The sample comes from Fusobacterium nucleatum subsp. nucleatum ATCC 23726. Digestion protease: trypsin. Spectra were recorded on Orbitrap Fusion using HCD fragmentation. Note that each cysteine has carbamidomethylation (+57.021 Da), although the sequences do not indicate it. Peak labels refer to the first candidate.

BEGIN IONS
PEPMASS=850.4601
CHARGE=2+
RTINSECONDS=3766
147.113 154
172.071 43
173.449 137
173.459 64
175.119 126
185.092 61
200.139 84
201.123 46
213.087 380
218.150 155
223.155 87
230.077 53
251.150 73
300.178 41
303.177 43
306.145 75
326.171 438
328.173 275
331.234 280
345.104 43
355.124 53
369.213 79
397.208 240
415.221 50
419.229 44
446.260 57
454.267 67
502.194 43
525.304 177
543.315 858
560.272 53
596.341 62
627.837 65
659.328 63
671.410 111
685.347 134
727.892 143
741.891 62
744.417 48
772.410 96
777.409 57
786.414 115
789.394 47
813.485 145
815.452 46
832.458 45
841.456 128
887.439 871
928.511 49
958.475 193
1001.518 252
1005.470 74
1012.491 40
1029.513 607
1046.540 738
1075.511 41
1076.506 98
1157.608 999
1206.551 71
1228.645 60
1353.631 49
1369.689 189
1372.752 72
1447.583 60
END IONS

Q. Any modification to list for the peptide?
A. The answer is no.

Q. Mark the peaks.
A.
ion	m/z
y1+	147.113
b2+	172.071
internal-PS	185.092
y2-H2O+	200.139
y2-NH3+	201.123
internal-PD	213.087
y2+	218.150
a3+	300.178
internal-PDL	326.171
b3+	328.173
y3+	331.234
internal-PDLA	397.208
y4+	446.260
internal-KPDL	454.267
y5-H2O+	525.304
y5+	543.315
internal-PSFID	560.272
b12++	627.837
b6+	659.328
y6+	671.410
b13++	685.347
b14++	741.891
a7+	744.417
b7+	772.410
b15++	777.409
y8+	813.485
precursor-H2O++	841.456
b8+	887.439
y9+	928.511
b9+	958.475
a10+	1001.518
b10-NH3+	1012.491
b10+	1029.513
b11+	1157.608
b13+	1369.689
y13+	1372.752

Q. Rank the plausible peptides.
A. GNRPSFIDAAKPDLAK - 0.99

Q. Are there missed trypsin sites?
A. Zero missed sites.